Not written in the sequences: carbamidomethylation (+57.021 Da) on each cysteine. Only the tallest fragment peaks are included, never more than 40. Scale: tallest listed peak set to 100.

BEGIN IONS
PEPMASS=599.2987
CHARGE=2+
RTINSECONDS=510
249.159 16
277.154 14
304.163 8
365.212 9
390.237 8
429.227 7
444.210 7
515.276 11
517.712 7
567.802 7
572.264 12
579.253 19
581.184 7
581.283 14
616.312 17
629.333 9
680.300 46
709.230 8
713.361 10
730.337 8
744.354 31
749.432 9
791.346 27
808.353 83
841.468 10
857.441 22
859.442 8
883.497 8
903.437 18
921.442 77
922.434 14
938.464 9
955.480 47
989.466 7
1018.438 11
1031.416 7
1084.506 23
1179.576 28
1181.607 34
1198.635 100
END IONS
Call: LYIQTM[+15.9949]QER (99%)
PTMs: oxidation on M6 | Molecular formula: C51H84N14O17S | Protein match: Rho guanine nucleotide exchange factor 12 (Arhgef12, Q8R4H2) | Position in protein: 463-471 | Species: Mus musculus | Measured neutral mass: 1196.583 Da
Annotated peaks:
304.163  y2 +ER
579.253  y4 +M[+15.9949]Q
680.300  y5 +T
808.353  y6 +Q
921.442  y7 +I
1084.506  y8 +Y
277.154  b2 +LY
390.237  b3 +I
857.441  y7-64
903.437  y7-18
249.159  a2

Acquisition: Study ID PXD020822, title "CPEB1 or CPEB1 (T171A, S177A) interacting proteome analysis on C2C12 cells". Sample organism: Mus musculus. Recorded for this sample: strain: C2C12; material: myoblast cells; treatment: mVenus antibody immunoprecipitation; time: 48 hours after transfection; medium: DMEM with 10% fetal bovine serum. The digest was prepared with trypsin. These spectra were measured on timsTOF Pro.